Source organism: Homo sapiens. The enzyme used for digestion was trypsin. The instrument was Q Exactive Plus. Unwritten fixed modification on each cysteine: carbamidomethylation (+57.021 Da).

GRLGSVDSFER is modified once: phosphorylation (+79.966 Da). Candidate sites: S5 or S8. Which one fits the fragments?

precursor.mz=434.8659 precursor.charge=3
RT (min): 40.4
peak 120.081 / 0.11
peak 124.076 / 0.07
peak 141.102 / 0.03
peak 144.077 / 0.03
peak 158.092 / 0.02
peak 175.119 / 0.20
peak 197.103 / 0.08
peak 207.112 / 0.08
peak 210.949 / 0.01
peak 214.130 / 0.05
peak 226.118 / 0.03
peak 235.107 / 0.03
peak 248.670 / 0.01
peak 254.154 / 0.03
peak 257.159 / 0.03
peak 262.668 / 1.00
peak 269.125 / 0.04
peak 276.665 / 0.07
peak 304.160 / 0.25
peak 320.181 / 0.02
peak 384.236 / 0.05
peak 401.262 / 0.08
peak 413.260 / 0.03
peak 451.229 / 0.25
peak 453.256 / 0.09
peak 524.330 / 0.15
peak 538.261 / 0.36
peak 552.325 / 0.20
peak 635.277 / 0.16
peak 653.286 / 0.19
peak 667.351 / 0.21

There is a fit between y4 at 538.261 and y5 at 653.286 and S5, and none between y4 at 538.261 and y5 at 653.286 and S8. The modification is assigned to S5: GRLGS(ph)VDSFER.

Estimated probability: 99%
Interpreted peaks:
- 538.261: y4
- 451.229: y3
- 304.160: y2
- 667.351: b7-98
- 552.325: b6-98
- 175.119: y1
- 653.286: y5
- 635.277: y5-18
- 120.081: F immonium
- 453.256: b5-98
- 207.112: int SF-28
- 197.103: b2-17
- 276.665: b6-98^2
- 384.236: b4
- 214.130: b2
- 226.118: y3^2
- 235.107: int SF
- 158.092: y1-17